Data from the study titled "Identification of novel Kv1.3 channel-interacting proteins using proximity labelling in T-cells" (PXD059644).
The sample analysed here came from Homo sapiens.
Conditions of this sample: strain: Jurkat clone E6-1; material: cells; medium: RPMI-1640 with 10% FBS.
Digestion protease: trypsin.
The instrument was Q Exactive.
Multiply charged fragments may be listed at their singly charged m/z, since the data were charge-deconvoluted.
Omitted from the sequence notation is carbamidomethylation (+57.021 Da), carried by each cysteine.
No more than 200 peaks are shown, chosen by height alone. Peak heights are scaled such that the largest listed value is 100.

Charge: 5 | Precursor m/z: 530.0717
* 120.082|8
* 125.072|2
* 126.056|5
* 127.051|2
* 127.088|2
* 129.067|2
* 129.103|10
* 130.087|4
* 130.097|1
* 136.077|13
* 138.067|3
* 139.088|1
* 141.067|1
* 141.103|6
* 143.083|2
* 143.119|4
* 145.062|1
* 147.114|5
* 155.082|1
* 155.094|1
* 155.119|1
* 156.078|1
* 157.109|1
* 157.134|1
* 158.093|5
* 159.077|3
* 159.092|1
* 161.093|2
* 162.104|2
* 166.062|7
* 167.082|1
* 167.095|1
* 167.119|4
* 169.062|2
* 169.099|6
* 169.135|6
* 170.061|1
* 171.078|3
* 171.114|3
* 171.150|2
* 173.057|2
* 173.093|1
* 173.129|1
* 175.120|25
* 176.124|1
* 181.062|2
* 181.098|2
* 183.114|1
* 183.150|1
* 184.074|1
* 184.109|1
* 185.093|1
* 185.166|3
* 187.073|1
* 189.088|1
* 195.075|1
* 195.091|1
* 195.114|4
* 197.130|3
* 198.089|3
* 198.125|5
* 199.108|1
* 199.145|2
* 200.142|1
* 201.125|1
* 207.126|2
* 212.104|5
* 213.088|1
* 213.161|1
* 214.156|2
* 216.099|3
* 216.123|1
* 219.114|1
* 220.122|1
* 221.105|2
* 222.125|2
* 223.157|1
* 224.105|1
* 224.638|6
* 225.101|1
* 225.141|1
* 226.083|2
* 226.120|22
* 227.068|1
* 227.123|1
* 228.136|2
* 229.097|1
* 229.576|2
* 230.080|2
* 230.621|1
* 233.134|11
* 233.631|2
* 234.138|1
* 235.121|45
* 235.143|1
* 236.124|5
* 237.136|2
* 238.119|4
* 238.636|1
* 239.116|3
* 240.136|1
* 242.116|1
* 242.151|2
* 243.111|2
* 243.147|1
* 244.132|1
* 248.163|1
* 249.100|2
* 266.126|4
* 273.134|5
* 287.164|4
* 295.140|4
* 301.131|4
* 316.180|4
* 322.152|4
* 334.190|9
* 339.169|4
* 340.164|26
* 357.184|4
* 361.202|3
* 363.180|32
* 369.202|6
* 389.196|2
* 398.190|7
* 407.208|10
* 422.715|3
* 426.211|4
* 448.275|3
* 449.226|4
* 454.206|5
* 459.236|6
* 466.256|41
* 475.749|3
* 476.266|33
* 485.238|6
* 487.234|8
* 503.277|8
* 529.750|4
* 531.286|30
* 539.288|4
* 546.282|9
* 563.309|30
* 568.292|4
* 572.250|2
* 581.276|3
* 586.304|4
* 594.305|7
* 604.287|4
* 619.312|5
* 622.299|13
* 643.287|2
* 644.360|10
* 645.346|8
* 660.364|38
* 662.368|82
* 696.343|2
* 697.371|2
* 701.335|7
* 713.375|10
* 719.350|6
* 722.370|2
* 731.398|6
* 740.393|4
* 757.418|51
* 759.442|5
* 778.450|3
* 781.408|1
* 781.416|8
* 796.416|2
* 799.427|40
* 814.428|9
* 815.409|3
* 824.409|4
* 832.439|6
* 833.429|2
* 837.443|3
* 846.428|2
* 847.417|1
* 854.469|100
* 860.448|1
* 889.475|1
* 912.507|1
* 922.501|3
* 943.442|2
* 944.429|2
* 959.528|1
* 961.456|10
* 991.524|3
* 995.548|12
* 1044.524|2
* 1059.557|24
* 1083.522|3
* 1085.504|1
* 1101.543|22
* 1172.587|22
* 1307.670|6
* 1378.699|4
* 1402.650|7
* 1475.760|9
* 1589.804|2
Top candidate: PHQIPASTPQNPATSQHPPPPPGHR
How sure: very strong, 99%
Formula: C116H176N38O34
Monoisotopic mass: 2645.3211 Da
Explained intensity: 51%
Bonds covered: 18 of 24
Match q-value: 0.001
Protein: T-cell surface antigen CD2 (CD2, P06729)
Precursor neutral mass: 2645.322 Da
Order taken from the database: P1-H2, S7-T8, P9-Q10, T14-Q16, G23-H24
Assignments: 854.469: y8, 757.418: y7, 235.121: b2, 466.256: y4, 660.364: y6, 476.266: b4, 363.180: b3, 563.309: y5, 340.164: int PQN, 175.120: y1, 226.120: int PQ, 622.299: int PATSQH, 644.360: b6, 713.375: b7-H2O, 1475.760: y14, 814.428: b8-H2O, 546.282: y5-NH3, 832.439: b8, 1307.670: y12, 169.099: int PA, 141.103: int PA-CO, 459.236: b4-NH3, 369.202: y3, 485.238: int PATSQ, 236.124: b2 iso1, 158.093: y1-NH3, 198.125: int PQ-CO, 454.206: int TSQH, 212.104: int NP, 449.226: y4-NH3, 1378.699: y13, 586.304: b11^2, 167.119: int PP-CO, 266.126: int HQ, 195.114: int PP, 287.164: b5^2, 740.393: y7-NH3, 815.409: b8-NH3, 171.114: int TP-CO, 171.078: int ST-H2O, 991.524: y9, 216.099: int SQ, 159.077: int AS, 837.443: y8-NH3, 198.089: int SQ-H2O, 207.126: a2, 214.156: int QI-CO, 243.111: int QN, 389.196: int PPGH, 242.151: int QI, 1589.804: y15, 233.631: y4^2, 161.093: int ST-CO, 181.098: int TP-H2O, 127.088: int PG-CO, 227.123: int PQ iso1, 176.124: y1 iso1, 189.088: int ST, 157.109: y1-H2O, 141.067: int AS-H2O, 155.082: int PG, 184.109: int NP-CO, 199.108: int TP, 173.093: int AT, 238.636: b4^2